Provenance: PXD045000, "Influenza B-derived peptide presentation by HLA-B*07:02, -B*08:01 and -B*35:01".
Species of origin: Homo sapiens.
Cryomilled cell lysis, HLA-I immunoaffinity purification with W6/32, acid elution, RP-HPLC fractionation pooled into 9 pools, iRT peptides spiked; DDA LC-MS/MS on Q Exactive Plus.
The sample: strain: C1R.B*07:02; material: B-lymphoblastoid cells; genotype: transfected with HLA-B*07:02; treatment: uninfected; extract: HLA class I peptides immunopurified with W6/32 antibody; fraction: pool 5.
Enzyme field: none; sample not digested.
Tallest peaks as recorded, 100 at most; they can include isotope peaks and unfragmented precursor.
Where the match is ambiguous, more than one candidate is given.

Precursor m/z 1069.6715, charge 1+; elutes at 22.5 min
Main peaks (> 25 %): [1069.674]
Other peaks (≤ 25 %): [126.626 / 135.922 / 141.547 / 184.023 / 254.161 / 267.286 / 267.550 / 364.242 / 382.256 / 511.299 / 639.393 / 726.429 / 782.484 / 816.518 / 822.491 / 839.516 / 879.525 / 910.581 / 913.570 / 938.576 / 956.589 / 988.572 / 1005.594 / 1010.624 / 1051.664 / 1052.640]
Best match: RPKEKSLVL
How sure: 99%
Elemental formula: C48H88N14O13 | Monoisotopic mass: 1068.6655 Da | Error: -1.2 ppm | Explained intensity: 98% | Backbone bonds with an ion: 8 of 8 | Species: Homo sapiens | Order not fixed by the main ion series: none
Assignments: 1069.674 (prec), 1051.664 (prec-H2O), 938.576 (b8), 1052.640 (prec-NH3), 816.518 (y7), 511.299 (b4), 639.393 (b5), 913.570 (y8), 254.161 (b2), 382.256 (b3), 839.516 (b7), 910.581 (a8), 726.429 (b6)